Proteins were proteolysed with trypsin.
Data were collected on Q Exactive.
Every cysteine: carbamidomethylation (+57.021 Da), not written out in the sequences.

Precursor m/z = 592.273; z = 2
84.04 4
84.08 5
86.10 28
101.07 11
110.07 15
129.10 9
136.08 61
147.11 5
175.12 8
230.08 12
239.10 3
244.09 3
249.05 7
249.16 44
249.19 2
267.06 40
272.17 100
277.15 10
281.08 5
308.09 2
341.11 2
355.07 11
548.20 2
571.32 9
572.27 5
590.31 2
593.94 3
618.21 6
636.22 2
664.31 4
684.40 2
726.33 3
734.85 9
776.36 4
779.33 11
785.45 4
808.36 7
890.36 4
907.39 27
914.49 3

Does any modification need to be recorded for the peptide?
Nope.

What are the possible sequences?
* YIQDNYDPR 99%

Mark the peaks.
immonium Q-NH3: 84.04
immonium L/I: 86.10
immonium Q: 101.07
immonium Y: 136.08
y1: 175.12
internal QD: 244.09
a2: 249.16
y2: 272.17
b2: 277.15
y5: 664.31
y6: 779.33
y7-NH3: 890.36
y7: 907.39

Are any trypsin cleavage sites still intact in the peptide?
No missed cleavages.

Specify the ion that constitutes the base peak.
The signal at m/z 272.17 is annotated y2: the last 2 residues (PR), charge 1+.